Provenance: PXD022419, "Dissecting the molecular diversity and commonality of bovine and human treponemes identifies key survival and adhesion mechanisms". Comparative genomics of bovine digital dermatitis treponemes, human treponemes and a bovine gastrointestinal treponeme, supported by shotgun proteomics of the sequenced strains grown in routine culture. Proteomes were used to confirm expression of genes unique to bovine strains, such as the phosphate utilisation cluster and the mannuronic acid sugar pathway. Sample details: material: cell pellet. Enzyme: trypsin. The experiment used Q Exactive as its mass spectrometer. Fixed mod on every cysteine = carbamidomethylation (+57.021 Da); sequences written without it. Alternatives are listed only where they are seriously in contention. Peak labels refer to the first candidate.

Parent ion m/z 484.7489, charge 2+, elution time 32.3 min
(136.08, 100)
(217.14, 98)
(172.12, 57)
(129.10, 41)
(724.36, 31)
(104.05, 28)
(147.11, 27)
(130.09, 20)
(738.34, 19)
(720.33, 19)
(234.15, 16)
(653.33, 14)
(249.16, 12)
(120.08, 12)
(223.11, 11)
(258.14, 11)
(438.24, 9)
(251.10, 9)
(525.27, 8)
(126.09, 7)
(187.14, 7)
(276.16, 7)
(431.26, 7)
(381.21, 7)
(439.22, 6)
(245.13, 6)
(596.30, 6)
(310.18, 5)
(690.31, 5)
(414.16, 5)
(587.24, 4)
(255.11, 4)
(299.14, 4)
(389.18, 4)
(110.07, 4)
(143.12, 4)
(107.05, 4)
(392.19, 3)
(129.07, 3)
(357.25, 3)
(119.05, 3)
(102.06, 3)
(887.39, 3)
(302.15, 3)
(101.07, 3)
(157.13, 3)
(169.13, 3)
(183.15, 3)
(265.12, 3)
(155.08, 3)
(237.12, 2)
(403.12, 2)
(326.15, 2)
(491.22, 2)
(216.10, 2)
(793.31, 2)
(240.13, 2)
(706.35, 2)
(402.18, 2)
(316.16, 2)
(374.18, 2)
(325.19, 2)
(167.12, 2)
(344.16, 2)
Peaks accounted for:
y1 147.11
y2 234.15
y3 381.21
y4 438.24
y5 525.27
y6 596.30
y7 653.33
y8 724.36
b2 245.13
y1-H2O 129.10
y1-NH3 130.09
y8-H2O 706.35
a2 217.14
int AG-CO 101.07
int AG 129.07
int GAS 216.10
M immonium 104.05
F immonium 120.08
Leading candidate: MIAGASGFSK
Estimated confidence: almost certain
Mods: none; Formula: C42H69N11O13S; Precursor error: +3.7 ppm; Matched intensity: 47%; Cleavages seen: 8 of 9; Protein: MinD/ParA family protein (FUT82_15805, A0A0B7GXB9); Protein positions: 107-116; Measured neutral mass: 967.483 Da; Order not fixed by the main ion series: M1-I2